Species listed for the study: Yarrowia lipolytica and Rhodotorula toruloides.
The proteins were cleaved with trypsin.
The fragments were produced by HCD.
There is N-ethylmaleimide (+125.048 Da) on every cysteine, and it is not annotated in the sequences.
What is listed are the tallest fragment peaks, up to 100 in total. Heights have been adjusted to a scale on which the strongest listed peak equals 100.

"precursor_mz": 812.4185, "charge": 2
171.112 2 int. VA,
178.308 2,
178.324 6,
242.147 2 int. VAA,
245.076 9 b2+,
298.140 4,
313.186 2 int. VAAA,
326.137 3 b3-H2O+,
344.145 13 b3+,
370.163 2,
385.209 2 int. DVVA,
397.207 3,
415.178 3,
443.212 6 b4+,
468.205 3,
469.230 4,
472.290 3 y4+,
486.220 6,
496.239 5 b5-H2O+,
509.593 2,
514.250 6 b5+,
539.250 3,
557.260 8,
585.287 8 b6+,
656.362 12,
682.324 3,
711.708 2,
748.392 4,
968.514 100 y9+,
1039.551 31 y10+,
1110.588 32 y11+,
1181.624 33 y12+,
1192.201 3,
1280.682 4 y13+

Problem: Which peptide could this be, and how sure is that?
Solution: EDVVAAAPTNPSPSLR
Confidence in the match: high
Competing matches: n/a

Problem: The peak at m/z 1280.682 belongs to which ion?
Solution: Ion y13+ is the peak at m/z 1280.682: the last 13 residues (VAAAPTNPSPSLR), charge 1+.

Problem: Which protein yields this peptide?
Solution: BY PROTMAP: gi|472585966|gb|EMS23508.1| GYF domain containing protein [Rhodosporidium toruloides NP11] gi|647395636|emb|CDR37217.1| RHTO0S02e12134g1_1 [Rhodosporidium toruloides] (FGENESH: predicted gene_5.163, A0A0K3CDT5, Rhodotorula toruloides), residues 847 to 862.

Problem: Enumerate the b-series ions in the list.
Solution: b2, b3, b4, b5 and b6.